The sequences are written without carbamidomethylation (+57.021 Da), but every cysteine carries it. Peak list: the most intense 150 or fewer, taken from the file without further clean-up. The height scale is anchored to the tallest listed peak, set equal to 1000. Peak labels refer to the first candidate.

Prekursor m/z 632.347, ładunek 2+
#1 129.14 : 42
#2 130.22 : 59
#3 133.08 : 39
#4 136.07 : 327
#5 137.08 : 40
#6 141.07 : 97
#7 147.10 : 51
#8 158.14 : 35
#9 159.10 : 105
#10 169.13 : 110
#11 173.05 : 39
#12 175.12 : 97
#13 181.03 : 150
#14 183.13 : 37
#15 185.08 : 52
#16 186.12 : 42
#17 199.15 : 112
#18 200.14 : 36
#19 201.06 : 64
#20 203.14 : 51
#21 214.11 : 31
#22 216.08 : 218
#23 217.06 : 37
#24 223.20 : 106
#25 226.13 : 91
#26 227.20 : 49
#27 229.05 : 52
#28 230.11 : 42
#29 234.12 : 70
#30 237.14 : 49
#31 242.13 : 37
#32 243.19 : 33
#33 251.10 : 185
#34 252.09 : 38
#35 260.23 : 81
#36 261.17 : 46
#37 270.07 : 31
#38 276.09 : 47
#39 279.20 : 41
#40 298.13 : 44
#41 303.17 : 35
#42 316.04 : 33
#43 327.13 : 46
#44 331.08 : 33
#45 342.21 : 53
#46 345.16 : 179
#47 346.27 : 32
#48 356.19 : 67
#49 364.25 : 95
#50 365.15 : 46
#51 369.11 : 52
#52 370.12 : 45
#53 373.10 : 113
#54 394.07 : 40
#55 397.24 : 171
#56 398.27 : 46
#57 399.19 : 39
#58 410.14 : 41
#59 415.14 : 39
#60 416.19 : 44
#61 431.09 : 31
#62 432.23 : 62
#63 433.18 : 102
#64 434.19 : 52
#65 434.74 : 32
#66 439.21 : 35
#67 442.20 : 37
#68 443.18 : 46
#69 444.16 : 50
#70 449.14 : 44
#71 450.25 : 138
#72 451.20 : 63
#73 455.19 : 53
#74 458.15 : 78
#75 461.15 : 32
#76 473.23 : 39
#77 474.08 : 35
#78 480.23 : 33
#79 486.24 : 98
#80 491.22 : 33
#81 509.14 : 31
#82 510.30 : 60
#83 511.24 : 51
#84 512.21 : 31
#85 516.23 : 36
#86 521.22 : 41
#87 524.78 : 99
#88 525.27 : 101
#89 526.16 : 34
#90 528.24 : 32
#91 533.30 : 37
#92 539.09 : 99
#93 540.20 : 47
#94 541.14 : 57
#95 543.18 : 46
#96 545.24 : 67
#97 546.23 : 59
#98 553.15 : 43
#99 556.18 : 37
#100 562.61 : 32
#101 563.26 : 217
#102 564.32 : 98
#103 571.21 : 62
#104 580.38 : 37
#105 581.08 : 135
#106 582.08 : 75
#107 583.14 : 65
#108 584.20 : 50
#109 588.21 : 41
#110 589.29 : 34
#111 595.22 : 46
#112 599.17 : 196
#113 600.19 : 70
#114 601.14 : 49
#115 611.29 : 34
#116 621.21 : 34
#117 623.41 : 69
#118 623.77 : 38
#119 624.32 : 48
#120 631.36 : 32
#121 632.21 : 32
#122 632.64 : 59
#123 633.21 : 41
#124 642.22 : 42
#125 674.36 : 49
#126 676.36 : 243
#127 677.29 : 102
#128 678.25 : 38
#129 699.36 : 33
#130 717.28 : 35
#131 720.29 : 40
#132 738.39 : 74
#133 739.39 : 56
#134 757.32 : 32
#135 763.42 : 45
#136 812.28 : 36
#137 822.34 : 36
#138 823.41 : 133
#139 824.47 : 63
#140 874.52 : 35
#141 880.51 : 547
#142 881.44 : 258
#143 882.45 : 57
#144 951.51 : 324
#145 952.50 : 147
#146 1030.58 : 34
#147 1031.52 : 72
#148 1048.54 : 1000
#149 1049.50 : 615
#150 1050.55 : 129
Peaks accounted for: 175.12 y1+, 199.15 b2-NH3+, 216.08 b2+, 303.17 y2+, 356.19 a4+, 433.18 y3-NH3+, 450.25 y3+, 525.27 y9++, 563.26 y4+, 564.32 y4+ isotope, 571.21 b6-NH3+, 588.21 b6+, 676.36 y5+, 677.29 y5+ isotope, 823.41 y6+, 824.47 y6+ isotope, 880.51 y7+, 881.44 y7+ isotope, 951.51 y8+, 952.50 y8+ isotope, 1031.52 y9-NH3+, 1048.54 y9+, 1049.50 y9+ isotope
Candidate: SQPAGFILFQR (99%)
Mods: none; Monoisotopic mass: 1262.6772 Da; Cleavages seen: 9 of 10; Taxon: Trichodesmium erythraeum; Precursor neutral mass: 1262.679 Da; Order not fixed by the main ion series: S1-Q2

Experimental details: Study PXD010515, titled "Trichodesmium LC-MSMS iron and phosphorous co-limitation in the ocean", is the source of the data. Biological source: Trichodesmium erythraeum IMS101. Experimental condition: strain: IMS101. enzyme=trypsin. Spectra were acquired on Orbitrap Fusion. Fragments were measured at unit resolution, so match them within 0.5 m/z.